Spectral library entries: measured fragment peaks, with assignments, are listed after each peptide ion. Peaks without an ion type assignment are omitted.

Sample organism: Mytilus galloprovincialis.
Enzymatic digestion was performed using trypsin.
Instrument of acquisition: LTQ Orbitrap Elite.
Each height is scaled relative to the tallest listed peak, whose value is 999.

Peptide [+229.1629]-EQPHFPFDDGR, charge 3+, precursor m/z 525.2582
110.071   203 = imm. H
120.080   442 = imm. F
158.092   84 = y1-NH3
175.119   105 = y1
215.113   64 = y2-NH3
230.170   159 = intact tag
232.140   413 = y2
331.218   72 = a1
347.167   151 = y3
359.213   272 = b1
360.155   65 = int(PFD)
459.277   151 = a2
462.193   52 = y4
487.271   999 = b2
584.324   69 = b3
609.263   166 = y5
693.387   125 = a4
706.315   403 = y6
721.381   49 = b4
853.379   48 = y7
How sure: almost certain, 99%

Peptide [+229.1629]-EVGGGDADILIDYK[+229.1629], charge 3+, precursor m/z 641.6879
102.054   34 = imm. E
136.076   24 = imm. Y
230.170   173 = intact tag
359.211   88 = b1
376.276   203 = y1
458.280   59 = b2
515.302   26 = b3
539.339   273 = y2
572.324   53 = b4
629.346   99 = b5
654.364   324 = y3
744.372   383 = b6
767.446   181 = y4
815.407   62 = b7
930.435   999 = b8
How sure: almost certain, 99%

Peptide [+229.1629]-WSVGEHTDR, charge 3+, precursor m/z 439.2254
102.055   127 = imm. E
110.071   999 = imm. H
112.087   42 = imm. R-NH3
158.093   95 = y1-NH3
175.119   552 = y1
217.083   34 = int(TD)
221.103   76 = int(HT-H2O)
230.170   512 = intact tag
239.114   93 = int(HT)
249.098   47 = int(EH-H2O)
267.109   51 = int(EH)
273.120   67 = y2-NH3
290.146   126 = y2
306.120   56 = int(GEH-H2O)
324.130   68 = int(GEH)
374.169   34 = y3-NH3
388.255   172 = a1
391.194   517 = y3
416.250   323 = b1
475.287   177 = a2
485.271   144 = b2-H2O
503.282   787 = b2
510.241   48 = y4-H2O
511.225   54 = y4-NH3
528.253   245 = y4
574.356   108 = a3
602.349   115 = b3
659.372   298 = b4
697.295   35 = y6-NH3
714.317   206 = y6
760.421   125 = a5
788.414   118 = b5
882.403   33 = y8-H2O
900.417   105 = y8
How sure: almost certain, 99%

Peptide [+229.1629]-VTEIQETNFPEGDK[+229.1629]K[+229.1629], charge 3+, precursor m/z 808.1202
101.070   92 = imm. Q
120.081   179 = imm. F
230.170   999 = intact tag
301.244   166 = a1
329.238   140 = b1
376.275   256 = y1
531.334   145 = a3
559.329   657 = b3
644.419   65 = a4
672.415   472 = b4
733.532   150 = y2
800.474   292 = b5
929.514   129 = b6
1030.555   104 = b7
1131.677   429 = y6
1144.603   202 = b8
How sure: almost certain, 99%

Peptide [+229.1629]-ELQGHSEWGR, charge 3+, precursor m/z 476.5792
101.071   80 = imm. Q
102.055   19 = imm. E
110.071   999 = imm. H
112.087   26 = imm. R-NH3
159.091   283 = imm. W
167.092   125 = int(GH-CO)
175.119   153 = y1
189.087   31 = int(SE-CO)
195.088   53 = int(GH)
197.103   21 = int(HS-CO)
215.113   59 = y2-NH3
217.082   24 = int(SE)
225.098   40 = int(HS)
230.170   125 = intact tag
232.140   66 = y2
244.107   30 = int(WG)
331.217   147 = a1
359.213   427 = b1
401.192   77 = y3-NH3
411.160   21 = int(GHSE)
418.219   180 = y3
444.302   81 = a2
472.296   308 = b2
529.252   33 = y4-H2O
547.261   100 = y4
572.360   112 = a3
600.355   324 = b3
616.281   31 = y5-H2O
629.382   41 = a4
634.294   545 = y5
640.351   60 = b4-NH3
657.376   340 = b4
753.341   16 = y6-H2O
771.350   69 = y6
810.364   20 = y7-H2O
828.375   99 = y7
956.429   25 = y8
How sure: almost certain, 99%